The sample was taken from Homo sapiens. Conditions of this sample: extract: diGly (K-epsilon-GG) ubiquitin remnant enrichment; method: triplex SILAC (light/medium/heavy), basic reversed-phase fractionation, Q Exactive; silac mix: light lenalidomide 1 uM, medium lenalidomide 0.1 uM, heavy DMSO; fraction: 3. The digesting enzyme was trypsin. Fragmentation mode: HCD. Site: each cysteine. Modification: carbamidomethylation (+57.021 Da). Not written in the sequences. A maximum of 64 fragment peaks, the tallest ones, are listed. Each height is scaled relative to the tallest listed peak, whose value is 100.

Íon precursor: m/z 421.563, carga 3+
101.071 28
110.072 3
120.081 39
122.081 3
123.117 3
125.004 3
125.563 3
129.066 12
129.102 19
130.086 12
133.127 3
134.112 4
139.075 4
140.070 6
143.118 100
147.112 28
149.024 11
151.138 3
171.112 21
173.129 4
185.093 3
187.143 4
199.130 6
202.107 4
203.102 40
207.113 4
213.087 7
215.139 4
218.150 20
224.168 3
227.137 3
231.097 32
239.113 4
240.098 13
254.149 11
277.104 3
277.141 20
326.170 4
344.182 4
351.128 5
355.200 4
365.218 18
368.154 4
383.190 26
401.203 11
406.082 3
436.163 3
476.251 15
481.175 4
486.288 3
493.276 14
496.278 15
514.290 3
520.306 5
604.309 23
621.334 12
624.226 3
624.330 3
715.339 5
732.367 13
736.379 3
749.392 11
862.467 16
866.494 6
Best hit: GLTELQQQFAK
Match probability: 99%
Next best: none found
Explained intensity: 74%; Source protein: Microtubule cross-linking factor 2 (MTCL2, O94964); Protein's organism: Homo sapiens; Measured neutral mass: 1261.667 Da; Stretches of unproven order: G1-L2, T3-E4
Fragment annotation: a(2) at 143.12; int. TE-CO at 203.10; immonium F at 120.08; int. TE at 231.10; immonium Q at 101.07; y(1) at 147.11; b(4)-H2O at 383.19; y(5)-NH3 at 604.31; b(2) at 171.11; y(2) at 218.15; y(1)-H2O at 129.10; y(3) at 365.22; y(4)-NH3 at 476.25; b(5)-H2O at 496.28; y(4) at 493.28; y(6)-NH3 at 732.37; y(1)-NH3 at 130.09; y(5) at 621.33; b(3)-H2O at 254.15; b(4) at 401.20; y(6) at 749.39; int. TE-H2O at 213.09; int. LTE-H2O at 326.17; int. LTE at 344.18; int. LT-CO at 187.14; int. LT at 215.14; a(5) at 486.29; b(6)-H2O at 624.33; b(5) at 514.29